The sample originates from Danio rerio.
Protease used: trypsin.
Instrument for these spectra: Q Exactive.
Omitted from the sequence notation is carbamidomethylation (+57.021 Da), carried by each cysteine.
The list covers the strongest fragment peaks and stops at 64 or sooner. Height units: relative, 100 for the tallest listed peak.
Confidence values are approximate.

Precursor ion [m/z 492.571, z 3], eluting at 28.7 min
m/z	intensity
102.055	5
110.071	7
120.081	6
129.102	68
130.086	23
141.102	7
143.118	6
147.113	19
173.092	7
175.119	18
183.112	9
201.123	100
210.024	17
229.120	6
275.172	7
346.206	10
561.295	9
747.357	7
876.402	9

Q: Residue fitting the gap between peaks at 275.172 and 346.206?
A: Here the gap is 71.034, a match for alanine (A) with its residue mass of 71.037.

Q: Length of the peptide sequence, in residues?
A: The peptide has 14 residues.

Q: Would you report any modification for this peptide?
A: Negative.

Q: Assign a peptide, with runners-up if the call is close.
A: DLQDKEGESQAGAK (confidence 99%)

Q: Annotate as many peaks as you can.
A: {"102.055": "imm(E)", "129.102": "y1-18", "130.086": "y1-17", "147.113": "y1", "201.123": "a2", "229.120": "b2", "275.172": "y3", "346.206": "y4", "561.295": "y6", "747.357": "y8", "876.402": "y9"}

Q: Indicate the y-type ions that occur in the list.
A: y1, y3, y4, y6, y8 and y9.

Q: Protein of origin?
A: Dynein, cytoplasmic 1, intermediate chain 2a-like isoform X1 (dync1i2b, A0A8M3B334), residues 258 to 271.

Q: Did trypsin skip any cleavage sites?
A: The peptide has 1, after K5.